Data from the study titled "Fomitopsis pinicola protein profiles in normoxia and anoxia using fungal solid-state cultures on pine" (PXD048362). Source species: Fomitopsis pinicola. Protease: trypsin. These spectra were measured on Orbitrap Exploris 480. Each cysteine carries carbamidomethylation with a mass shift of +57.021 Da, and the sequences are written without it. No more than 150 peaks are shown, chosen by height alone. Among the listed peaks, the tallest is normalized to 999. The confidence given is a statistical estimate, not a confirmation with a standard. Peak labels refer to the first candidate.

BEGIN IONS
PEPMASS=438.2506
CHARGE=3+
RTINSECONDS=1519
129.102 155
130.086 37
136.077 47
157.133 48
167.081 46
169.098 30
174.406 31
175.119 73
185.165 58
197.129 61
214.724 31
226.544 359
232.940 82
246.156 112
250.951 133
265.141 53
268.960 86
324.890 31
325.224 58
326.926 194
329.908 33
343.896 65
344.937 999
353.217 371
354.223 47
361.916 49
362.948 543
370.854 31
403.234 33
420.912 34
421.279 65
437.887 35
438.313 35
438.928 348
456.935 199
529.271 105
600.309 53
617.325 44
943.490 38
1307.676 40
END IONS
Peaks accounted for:
175.119,y1+
246.156,y2+
529.271,y5+
265.141,y5++
600.309,y6+
943.490,y9+
353.217,b4-NH3+
157.133,a2+
354.223,b4-NH3+ isotope
What it could be:
1. IAGKPFVAPADAR, probability 90%
Chemical formula: C60H97N17O16 | Theoretical neutral mass: 1311.7299 Da | Intensity explained: 18% | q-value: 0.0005 | From protein: Tail specific protease domain-containing protein (FOMPIDRAFT_1160890, S8FUV1) | Residues the ladder does not order: I1-K4, P5-V7, P9-D11